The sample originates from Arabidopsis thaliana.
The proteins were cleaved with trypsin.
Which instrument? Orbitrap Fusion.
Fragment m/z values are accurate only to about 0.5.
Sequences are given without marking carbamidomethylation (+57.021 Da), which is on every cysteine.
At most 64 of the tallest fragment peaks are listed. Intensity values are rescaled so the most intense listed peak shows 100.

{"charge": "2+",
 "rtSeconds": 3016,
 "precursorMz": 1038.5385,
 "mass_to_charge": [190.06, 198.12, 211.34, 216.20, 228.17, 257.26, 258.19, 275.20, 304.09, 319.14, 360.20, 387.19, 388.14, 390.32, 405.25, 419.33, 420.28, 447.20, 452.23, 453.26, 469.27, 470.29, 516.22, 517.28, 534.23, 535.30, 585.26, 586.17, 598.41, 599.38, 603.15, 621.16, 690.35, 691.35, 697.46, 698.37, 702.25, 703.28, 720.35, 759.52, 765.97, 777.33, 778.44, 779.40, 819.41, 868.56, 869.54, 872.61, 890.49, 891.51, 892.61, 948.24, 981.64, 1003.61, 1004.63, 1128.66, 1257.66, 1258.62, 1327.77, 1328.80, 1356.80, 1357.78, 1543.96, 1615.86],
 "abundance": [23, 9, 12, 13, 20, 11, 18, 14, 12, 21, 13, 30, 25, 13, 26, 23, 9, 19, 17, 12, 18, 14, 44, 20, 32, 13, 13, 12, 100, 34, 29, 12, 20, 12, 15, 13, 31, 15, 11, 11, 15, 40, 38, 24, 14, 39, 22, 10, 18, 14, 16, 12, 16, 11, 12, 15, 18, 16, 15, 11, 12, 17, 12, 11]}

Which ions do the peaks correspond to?
| m/z | ion |
|---|---|
| 275.20 | y2 |
| 598.41 | y5 |
| 697.46 | y6 |
| 868.56 | y8 |
| 981.64 | y9 |
| 1128.66 | y10 |
| 1257.66 | y11 |
| 1356.80 | y12 |
| 190.06 | b1 |
| 304.09 | b2 |
| 405.25 | b3 |
| 534.23 | b4 |
| 621.16 | b5 |
| 720.35 | b6 |
| 819.41 | b7 |
| 257.26 | y2-18 |
| 258.19 | y2-17 |
| 387.19 | b3-18 |
| 516.22 | b4-18 |
| 603.15 | b5-18 |
| 702.25 | b6-18 |
| 535.30 | b4 isotope |
| 599.38 | y5 isotope |
| 869.54 | y8 isotope |
| 1258.62 | y11 isotope |

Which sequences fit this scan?
(+42.01)-M(+15.99)NTESVVEFLGNVPLLQK 99%

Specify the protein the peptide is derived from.
Acyl-CoA hydrolase 2 (ACH2, F4HU51), residues 1 to 18 (not unique: other genes encoding it, 2).

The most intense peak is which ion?
The ion at m/z 598.41 is y5, corresponding to the last 5 residues (PLLQK), charge 1+.

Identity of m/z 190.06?
At m/z 190.06: b1, corresponding to the first residue (M), charge 1+.